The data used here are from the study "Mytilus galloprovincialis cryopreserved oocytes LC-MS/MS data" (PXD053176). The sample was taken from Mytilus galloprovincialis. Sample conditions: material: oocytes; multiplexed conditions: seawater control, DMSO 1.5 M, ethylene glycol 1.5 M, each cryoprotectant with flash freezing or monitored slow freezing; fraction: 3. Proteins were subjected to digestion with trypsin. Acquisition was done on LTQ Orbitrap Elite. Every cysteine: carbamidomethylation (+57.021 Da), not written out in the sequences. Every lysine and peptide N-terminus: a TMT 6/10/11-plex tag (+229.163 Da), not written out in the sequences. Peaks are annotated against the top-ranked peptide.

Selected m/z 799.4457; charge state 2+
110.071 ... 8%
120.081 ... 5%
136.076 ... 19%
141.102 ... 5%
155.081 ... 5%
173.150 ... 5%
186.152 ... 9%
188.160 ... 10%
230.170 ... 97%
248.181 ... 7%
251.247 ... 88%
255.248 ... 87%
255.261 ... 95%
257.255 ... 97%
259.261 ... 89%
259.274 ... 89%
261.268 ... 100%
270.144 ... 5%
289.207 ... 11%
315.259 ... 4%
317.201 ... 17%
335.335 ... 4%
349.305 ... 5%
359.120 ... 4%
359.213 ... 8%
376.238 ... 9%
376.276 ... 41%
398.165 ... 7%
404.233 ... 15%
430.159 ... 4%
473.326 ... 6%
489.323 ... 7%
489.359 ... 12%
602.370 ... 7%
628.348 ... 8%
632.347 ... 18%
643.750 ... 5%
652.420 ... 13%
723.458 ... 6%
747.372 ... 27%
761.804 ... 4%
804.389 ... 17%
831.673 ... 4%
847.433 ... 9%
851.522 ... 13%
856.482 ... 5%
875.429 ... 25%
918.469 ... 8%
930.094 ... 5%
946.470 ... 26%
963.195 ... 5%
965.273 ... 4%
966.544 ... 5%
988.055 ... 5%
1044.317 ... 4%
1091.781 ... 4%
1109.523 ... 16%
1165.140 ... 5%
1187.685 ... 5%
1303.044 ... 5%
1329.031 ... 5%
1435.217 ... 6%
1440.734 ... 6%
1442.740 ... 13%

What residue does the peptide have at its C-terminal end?
Lysine, i.e. K.

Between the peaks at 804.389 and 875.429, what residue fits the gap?
The separation is 71.040, consistent with alanine (A) at residue mass 71.037.

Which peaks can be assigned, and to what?
immonium Y = 136.076; cleaved tag = 230.170; a1 = 289.207; b1 = 317.201; internal DN(deam)GA = 359.120; a2 = 376.238; y1 = 376.276; b2 = 404.233; a3 = 489.323; y2 = 489.359; b4 = 632.347; y3 = 652.420; y4 = 723.458; b5 = 747.372; b6 = 804.389; a7 = 847.433; y6 = 851.522; b7 = 875.429; a8 = 918.469; b8 = 946.470; y7 = 966.544; b9 = 1109.523

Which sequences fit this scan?
SSLDN(deam)GAAYLK - 0.99

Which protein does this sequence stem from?
MANSC domain-containing protein (MGAL_10B026579, A0A8B6HRZ2), residues 136 to 146 (other genes whose proteins hold it: 1).